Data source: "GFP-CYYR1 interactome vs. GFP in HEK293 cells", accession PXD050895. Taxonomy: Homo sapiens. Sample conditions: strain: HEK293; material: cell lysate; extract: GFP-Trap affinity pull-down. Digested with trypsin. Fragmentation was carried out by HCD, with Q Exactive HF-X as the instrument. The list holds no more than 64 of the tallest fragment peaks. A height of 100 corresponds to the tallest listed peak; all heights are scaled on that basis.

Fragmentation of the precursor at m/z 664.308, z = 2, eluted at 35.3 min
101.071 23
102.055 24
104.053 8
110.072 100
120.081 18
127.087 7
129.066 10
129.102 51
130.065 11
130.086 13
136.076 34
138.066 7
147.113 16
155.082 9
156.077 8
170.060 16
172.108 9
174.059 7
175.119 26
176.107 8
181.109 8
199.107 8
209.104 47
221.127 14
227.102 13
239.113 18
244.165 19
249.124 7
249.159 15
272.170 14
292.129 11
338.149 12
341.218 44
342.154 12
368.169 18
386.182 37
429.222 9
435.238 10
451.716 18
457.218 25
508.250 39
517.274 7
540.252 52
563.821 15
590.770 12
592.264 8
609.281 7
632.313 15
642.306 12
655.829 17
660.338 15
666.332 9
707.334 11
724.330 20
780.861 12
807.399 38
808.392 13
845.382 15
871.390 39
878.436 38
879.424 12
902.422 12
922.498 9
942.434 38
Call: FTHAFSSDLM[+15.9949]R - firm
Mods: oxidation on M10
Molecular formula: C58H86N16O18S
Backbone bonds with an ion: 7 of 10
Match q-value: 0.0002
Protein: Fructose-2,6-bisphosphatase TIGAR (TIGAR, Q9NQ88)
Order not fixed by the main ion series: S6-D8, L9-M10
Labelled peaks: imm(M) 104.053, imm(H) 110.072, imm(F) 120.081, y1 175.119, a2 221.127, b2 249.124, b3-H2O 368.169, b3 386.182, a4 429.222, y3 435.238, b4 457.218, y9-CH4SO++ 508.250, y9++ 540.252, y10++ 590.770, precursor-CH4SO++ 632.313, y6 724.330, y7-CH4SO 807.399, y7 871.390, y8-CH4SO 878.436, y8 942.434